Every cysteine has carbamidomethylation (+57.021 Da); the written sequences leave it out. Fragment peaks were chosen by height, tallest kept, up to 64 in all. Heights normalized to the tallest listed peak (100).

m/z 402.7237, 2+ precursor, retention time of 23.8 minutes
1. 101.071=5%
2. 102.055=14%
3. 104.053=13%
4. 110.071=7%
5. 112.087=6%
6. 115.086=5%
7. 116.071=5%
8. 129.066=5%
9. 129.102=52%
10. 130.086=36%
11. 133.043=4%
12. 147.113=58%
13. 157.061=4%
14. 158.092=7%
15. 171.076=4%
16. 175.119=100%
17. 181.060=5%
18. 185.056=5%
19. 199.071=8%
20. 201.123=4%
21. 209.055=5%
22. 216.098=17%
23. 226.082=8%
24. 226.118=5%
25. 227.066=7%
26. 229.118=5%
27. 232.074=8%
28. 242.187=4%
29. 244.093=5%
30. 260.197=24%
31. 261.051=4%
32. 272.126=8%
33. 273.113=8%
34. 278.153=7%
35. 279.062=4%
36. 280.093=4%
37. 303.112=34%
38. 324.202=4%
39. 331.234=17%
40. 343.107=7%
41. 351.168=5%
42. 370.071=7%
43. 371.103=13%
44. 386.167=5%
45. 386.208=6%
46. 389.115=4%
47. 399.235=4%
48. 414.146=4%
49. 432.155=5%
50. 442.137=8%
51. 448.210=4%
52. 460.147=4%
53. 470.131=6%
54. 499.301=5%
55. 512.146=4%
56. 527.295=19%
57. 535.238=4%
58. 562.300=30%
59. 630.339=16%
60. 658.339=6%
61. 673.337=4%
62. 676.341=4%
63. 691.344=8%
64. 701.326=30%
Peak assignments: y1 at 175.119, y6 at 676.341, b4 at 386.208, b6 at 630.339, y1-NH3 at 158.092, y6-H2O at 658.339, imm E at 102.055, imm M at 104.053, imm R-NH3 at 112.087
Possible identities:
* KAGEMLR 0.65

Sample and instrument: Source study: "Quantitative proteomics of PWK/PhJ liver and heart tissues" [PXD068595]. The sample originates from Mus musculus. Recorded for this sample: strain: PWK/PhJ; material: heart. Digestion protease: trypsin. These are HCD spectra acquired on Orbitrap Exploris 480.